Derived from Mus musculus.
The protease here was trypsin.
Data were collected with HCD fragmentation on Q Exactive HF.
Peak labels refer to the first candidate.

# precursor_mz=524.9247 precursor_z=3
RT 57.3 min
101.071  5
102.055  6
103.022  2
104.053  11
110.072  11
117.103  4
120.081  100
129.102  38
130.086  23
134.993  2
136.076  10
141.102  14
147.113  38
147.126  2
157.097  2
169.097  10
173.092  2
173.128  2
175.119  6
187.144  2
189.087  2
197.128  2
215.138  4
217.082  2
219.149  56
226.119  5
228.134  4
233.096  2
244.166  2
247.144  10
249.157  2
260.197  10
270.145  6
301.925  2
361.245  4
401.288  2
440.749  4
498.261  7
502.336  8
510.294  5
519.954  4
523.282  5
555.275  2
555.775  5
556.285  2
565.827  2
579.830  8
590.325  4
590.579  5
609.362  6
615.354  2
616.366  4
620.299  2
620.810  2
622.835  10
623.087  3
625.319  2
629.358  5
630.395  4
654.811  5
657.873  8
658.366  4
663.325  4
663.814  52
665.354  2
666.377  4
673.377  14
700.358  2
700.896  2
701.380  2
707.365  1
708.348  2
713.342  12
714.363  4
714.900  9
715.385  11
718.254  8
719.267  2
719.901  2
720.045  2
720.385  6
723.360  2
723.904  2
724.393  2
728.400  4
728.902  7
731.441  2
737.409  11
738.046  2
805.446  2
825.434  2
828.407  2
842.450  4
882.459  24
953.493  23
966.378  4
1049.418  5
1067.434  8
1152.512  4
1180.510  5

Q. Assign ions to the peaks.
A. 147.113 y1, 260.197 y2, 361.245 y3, 609.362 y5, 724.393 y6, 440.749 y7(2+), 498.261 y8(2+), 555.775 y9(2+), 620.299 y10(2+), 663.814 y11(2+), 713.342 y12(2+), 247.144 b2, 129.102 y1-H2O, 130.086 y1-NH3, 707.365 y6-NH3, 654.811 y11-H2O(2+), 219.149 a2, 187.144 internal TL-CO, 189.087 internal SE-CO, 197.128 internal TL-H2O, 215.138 internal TL, 217.082 internal SE, 102.055 immonium E, 120.081 immonium F

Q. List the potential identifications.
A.
1. FVSEDDRN(deam)TFTLK (0.99)